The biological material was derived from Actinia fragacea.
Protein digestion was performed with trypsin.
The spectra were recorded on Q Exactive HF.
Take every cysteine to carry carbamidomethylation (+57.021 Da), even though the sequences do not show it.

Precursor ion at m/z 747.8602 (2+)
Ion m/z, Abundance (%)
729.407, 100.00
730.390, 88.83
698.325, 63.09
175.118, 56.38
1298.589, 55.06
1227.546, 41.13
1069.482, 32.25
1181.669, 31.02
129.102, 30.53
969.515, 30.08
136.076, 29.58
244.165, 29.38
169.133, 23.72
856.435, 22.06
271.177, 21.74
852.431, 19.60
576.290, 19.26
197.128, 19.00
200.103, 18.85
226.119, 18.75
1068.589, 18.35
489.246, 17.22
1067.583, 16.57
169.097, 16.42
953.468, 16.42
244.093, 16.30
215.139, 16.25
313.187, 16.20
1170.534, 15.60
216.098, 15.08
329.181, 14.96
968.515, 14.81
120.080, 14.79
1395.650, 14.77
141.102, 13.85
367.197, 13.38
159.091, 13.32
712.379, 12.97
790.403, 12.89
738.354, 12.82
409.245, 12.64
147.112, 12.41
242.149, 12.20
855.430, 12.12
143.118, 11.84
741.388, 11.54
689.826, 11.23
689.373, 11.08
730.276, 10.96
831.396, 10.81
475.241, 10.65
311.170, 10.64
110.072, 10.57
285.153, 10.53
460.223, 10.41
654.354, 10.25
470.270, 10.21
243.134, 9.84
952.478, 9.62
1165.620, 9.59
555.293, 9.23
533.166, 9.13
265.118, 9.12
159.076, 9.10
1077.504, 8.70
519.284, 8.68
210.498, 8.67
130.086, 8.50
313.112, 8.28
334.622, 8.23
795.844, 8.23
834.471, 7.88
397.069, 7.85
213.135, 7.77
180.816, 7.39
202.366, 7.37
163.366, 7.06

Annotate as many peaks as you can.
[(698.325, "y13^2"), (175.118, "y1"), (1298.589, "y12"), (1227.546, "y11"), (1069.482, "y9"), (136.076, "imm Y"), (169.133, "a2"), (852.431, "y7"), (576.290, "y5"), (197.128, "b2"), (226.119, "int. PAG"), (1170.534, "y10"), (216.098, "int. GTG"), (1395.650, "y13"), (159.091, "imm W"), (689.373, "y6"), (475.241, "y4"), (1077.504, "b11")]

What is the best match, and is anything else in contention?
{"VPAGTGCYITGWGR": 0.99}
Likely interfering peptide: QAILVLNSPSPPTR (2+), giving b2 200.103, b3 313.187, y4 470.270, y6 654.354, y7 741.388, y8 855.430, y9 968.515, y10 1067.583